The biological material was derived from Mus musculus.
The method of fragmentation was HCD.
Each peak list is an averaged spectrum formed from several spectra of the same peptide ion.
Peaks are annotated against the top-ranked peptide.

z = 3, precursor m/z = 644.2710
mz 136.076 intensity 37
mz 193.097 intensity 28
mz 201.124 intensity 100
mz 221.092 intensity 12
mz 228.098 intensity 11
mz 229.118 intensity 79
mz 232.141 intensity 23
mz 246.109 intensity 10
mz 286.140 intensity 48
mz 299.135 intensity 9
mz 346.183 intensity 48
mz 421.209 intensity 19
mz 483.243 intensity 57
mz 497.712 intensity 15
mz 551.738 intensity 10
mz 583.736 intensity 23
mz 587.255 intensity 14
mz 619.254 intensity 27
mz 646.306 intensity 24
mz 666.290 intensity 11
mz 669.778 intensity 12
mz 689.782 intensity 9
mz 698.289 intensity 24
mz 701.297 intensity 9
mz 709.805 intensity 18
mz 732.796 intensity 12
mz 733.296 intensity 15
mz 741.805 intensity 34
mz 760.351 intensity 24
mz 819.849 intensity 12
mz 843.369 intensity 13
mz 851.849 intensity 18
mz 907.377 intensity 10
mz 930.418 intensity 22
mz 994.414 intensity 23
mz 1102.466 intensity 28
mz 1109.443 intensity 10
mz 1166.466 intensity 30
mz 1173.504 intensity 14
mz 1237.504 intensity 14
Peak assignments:
232.141 y2
346.183 y3
483.243 y4
646.306 y5
760.351 y6
907.377 y7
994.414 y8
497.712 y8^2
1109.443 y9
1166.466 y10
583.736 y10^2
1237.504 y11
619.254 y11^2
669.778 y12^2
698.289 y13^2
741.805 y14^2
851.849 y16^2
229.118 b2
286.140 b3
930.418 y8-CH4SO
1102.466 y10-CH4SO
551.738 y10-CH4SO^2
1173.504 y11-CH4SO
587.255 y11-CH4SO^2
666.290 y13-CH4SO^2
689.782 y13-NH3^2
709.805 y14-CH4SO^2
732.796 y14-H2O^2
733.296 y14-NH3^2
819.849 y16-CH4SO^2
201.124 a2
193.097 int GY-CO
221.092 int GY
228.098 int SGT-H2O
246.109 int SGT
136.076 Y immonium
Ranking:
1. VEGYSGTAGDSM(ox)NYHNGR (almost certain, 99%)
Molecular formula: C78H115N25O31S | Explained intensity: 95% | Cleavages seen: 15 of 17 | Protein match: Tenascin (Tnc, Q80YX1) | Protein positions: 2012-2029 | Order not shown by the fragments: V1-E2, G17-R18